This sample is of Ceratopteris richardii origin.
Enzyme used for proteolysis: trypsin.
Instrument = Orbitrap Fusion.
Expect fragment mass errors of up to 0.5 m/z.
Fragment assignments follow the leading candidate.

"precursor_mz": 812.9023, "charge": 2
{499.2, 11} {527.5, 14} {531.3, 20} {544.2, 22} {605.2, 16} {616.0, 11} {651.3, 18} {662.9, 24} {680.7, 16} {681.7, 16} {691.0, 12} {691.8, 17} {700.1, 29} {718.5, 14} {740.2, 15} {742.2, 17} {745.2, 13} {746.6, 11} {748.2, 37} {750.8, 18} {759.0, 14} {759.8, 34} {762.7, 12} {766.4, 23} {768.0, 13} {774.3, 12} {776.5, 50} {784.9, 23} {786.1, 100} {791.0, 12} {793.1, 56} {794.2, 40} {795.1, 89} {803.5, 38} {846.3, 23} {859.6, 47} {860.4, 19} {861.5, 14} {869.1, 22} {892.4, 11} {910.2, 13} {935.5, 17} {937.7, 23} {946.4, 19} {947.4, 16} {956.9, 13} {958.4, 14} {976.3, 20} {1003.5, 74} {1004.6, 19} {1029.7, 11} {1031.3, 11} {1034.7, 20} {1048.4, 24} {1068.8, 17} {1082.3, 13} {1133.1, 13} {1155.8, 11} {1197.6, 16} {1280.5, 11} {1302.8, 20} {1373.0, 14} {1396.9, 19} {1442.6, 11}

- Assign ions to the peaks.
  544.2 is y5, 859.6 is y8 +PAF, 946.4 is y9 +S, 1003.5 is y10 +G, 1280.5 is y12 +NY, 766.4 is b7, 605.2 is b5-17, 748.2 is b7-18, 846.3 is b8-17, 651.3 is a6, 762.7 is y7 or y14^2, 803.5 is precursor-18^2, 860.4 is y8 13C, 1004.6 is y10 13C

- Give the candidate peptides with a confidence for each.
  {"TQDNYGSPAFALVNK": "99%"}

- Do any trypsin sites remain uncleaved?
  None.

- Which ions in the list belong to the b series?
  b7.